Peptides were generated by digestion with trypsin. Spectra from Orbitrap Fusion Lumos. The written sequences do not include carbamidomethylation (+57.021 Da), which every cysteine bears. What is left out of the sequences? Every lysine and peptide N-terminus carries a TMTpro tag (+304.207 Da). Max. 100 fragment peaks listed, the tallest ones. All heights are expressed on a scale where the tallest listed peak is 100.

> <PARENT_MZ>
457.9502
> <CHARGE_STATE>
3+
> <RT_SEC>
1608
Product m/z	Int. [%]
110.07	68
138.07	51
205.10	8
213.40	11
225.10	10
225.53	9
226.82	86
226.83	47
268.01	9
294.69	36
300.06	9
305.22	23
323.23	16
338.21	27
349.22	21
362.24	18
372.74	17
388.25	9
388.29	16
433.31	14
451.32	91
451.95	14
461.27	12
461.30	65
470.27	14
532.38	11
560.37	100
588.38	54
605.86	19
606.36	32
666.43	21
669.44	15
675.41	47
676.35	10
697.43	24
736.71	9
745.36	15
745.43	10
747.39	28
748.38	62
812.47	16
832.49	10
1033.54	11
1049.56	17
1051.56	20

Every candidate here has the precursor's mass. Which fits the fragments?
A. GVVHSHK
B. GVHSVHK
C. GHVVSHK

GVVHSHK, listed as A.

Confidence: 0.99
Fragment ions:
mz,ion
110.07,H immonium
225.10,internal HS
294.69,y2^2
305.22,cleaved tag
338.21,y3^2
349.22,b4^2
362.24,b1
433.31,a2
451.32,y1
451.95,prec-18^3
461.27,b6^2
461.30,b2
532.38,a3
560.37,b3
588.38,y2
669.44,a4
675.41,y3
697.43,b4
812.47,y4